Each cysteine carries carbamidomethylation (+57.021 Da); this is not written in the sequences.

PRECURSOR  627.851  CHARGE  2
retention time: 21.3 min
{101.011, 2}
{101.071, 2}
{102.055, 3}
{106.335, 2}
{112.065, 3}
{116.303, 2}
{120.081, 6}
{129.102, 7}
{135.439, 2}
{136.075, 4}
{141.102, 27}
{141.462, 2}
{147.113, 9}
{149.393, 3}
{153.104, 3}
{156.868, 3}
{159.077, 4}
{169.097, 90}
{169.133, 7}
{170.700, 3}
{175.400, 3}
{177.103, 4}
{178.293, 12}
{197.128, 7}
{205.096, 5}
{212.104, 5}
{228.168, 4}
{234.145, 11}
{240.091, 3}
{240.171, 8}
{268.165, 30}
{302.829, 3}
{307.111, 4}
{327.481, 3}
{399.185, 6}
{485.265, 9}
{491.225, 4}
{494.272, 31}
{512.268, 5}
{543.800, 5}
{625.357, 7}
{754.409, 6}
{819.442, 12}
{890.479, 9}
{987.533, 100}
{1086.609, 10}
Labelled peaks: y1 147.113, y2 234.145, y7 819.442, y8 890.479, y9 987.533, y9^2+ 494.272, y10 1086.609, y10^2+ 543.800, b2 169.097, b3 268.165, y1-H2O 129.102, y9-H2O^2+ 485.265, a2 141.102, a3 240.171, int. PV-CO 169.133, int. PV 197.128, int. PATE 399.185, int. PATEL 512.268, int. PATELL 625.357, imm E 102.055
Call: APVPATELLESK
Conf.: 0.99
Modifications: none
Molecular formula: C56H95N13O19
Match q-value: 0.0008
Neutral mass: 1253.687 Da
Order not shown by the fragments: A1-P2, T6-E10

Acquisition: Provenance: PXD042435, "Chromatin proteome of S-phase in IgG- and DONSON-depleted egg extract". The sample was prepared from Xenopus laevis. Replicating chromatin from Xenopus laevis egg extract was isolated in mid S-phase to test the role of DONSON in DNA replication. Extract was immunodepleted with control IgG or DONSON antibodies, and the chromatin proteome was analysed by mass spectrometry after gel fractionation. Recorded for this sample: material: egg extract replicating chromatin; fraction: band 02. Enzymatic digestion was performed using trypsin. Spectrometer: Orbitrap Fusion Lumos.